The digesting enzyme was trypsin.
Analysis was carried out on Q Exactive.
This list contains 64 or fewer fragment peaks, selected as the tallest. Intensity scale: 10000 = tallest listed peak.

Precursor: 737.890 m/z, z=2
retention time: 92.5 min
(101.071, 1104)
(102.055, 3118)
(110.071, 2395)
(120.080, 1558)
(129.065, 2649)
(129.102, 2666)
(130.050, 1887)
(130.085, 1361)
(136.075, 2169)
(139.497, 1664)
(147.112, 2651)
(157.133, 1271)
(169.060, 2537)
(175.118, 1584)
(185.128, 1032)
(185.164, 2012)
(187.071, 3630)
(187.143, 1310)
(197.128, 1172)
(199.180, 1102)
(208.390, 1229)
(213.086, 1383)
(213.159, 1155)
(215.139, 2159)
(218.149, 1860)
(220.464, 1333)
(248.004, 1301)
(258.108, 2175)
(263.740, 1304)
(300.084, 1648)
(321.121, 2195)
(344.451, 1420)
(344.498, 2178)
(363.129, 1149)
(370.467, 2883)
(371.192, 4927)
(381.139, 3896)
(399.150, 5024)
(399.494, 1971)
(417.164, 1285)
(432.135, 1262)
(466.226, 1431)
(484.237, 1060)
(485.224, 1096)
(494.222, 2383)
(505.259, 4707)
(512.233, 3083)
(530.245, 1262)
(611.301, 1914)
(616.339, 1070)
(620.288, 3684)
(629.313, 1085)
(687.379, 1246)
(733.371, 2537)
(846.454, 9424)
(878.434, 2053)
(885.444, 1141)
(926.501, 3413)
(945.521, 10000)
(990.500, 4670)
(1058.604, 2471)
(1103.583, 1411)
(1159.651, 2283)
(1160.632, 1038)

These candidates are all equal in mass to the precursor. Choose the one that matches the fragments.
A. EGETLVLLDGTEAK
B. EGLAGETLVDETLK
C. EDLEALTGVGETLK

Selected: A, EGETLVLLDGTEAK.

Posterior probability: 0.90
Peaks accounted for: 102.055: a1; 129.102: y1-H2O; 130.085: y1-NH3; 147.112: y1; 169.060: b2-H2O; 185.164: internal-LV-CO; 187.071: b2; 187.143: internal-TL-CO; 197.128: internal-TL-H2O; 213.159: internal-LV; 215.139: internal-TL; 218.149: y2; 399.150: b4-H2O; 417.164: b4; 505.259: y5; 512.233: b5-H2O; 530.245: b5; 611.301: b6-H2O; 620.288: y6; 629.313: b6; 733.371: y7; 846.454: y8; 945.521: y9; 1058.604: y10; 1159.651: y11